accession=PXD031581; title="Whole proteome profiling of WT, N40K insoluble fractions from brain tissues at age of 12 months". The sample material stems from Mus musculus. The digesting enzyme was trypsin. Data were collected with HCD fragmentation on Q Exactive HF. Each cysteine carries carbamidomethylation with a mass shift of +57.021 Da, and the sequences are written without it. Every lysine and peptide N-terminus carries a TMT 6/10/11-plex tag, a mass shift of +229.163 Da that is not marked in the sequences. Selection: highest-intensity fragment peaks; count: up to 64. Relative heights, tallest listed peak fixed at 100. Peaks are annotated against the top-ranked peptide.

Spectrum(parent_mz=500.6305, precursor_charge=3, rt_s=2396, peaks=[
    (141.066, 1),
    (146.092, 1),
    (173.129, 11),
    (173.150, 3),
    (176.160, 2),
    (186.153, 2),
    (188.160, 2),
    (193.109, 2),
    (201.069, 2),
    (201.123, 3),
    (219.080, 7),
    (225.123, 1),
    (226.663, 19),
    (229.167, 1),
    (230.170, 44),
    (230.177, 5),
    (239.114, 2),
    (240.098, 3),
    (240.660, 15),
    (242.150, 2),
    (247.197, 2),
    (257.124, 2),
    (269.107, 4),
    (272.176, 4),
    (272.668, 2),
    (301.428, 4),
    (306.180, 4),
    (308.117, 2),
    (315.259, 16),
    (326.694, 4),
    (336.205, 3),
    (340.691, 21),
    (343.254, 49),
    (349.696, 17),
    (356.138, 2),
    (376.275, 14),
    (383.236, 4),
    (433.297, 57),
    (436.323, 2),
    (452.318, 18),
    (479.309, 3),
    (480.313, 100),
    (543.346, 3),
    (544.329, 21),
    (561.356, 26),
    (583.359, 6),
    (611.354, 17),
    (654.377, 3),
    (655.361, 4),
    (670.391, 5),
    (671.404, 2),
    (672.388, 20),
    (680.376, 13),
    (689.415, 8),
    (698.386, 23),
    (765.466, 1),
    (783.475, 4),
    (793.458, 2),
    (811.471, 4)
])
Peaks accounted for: 376.275 is y1 +K, 433.297 is y2 +G, 561.356 is y3 +Q, 689.415 is y4 +Q, 343.254 is b1 +L, 480.313 is b2 +H, 240.660 is b2²⁺, 611.354 is b3 +M, 306.180 is b3²⁺, 698.386 is b4 +S, 349.696 is b4²⁺, 811.471 is b5 +L, 543.346 is y3-H2O, 544.329 is y3-NH3, 272.668 is y3-NH3²⁺, 671.404 is y4-H2O, 672.388 is y4-NH3, 680.376 is b4-H2O, 340.691 is b4-H2O²⁺, 793.458 is b5-H2O, 315.259 is a1, 452.318 is a2, 583.359 is a3, 670.391 is a4, 783.475 is a5, 173.129 is internal SL-CO, 201.069 is internal MS-H2O, 201.123 is internal SL, 219.080 is internal MS, 242.150 is internal LQ, 257.124 is internal QQ, 269.107 is internal HM, 356.138 is internal HMS, 230.170 is cleaved tag
Interpretation: LHMSLQQGK
Confidence: secure
Modified residues: only the fixed ones
Calculated mass: 1498.8696 Da
Share of listed intensity explained: 87%
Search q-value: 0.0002
Source protein: BAR/IMD domain-containing adapter protein 2 (Baiap2, Q8BKX1)
Location: 444-452
Taxon: Mus musculus
Observed mass: 1498.870 Da
Order not fixed by the main ion series: none